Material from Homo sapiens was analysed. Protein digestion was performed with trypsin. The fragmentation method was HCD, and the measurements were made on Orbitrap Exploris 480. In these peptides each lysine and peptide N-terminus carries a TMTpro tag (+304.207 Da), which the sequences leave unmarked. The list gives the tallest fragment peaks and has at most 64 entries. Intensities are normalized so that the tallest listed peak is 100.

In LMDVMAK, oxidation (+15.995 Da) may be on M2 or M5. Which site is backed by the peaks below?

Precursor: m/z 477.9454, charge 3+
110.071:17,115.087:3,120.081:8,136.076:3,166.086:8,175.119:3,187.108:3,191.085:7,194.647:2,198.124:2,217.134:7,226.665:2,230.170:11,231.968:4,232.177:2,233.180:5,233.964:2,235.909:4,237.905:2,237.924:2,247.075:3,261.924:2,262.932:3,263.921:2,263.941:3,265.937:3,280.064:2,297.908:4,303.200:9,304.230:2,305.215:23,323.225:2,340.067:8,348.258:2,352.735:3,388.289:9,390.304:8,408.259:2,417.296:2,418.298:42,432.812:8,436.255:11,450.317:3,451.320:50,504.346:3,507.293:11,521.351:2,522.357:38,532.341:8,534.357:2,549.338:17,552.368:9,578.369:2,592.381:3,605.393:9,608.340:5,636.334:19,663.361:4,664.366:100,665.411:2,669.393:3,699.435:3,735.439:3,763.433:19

The peptide is LMDVM[Oxidation]AK, with the modification on M5. The modification must be on M5, not on M2, to fit b2 at 549.338, b3 at 664.366 and b4 at 763.433.

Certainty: 99%
Peaks accounted for: y1 = 451.320, y2 = 522.357, y3 = 669.393, b1 = 418.298, b2 = 549.338, b3 = 664.366, b4 = 763.433, y2-18 = 504.346, y3-64 = 605.393, a1 = 390.304, a4 = 735.439, internal-MD = 247.075, tag ion = 305.215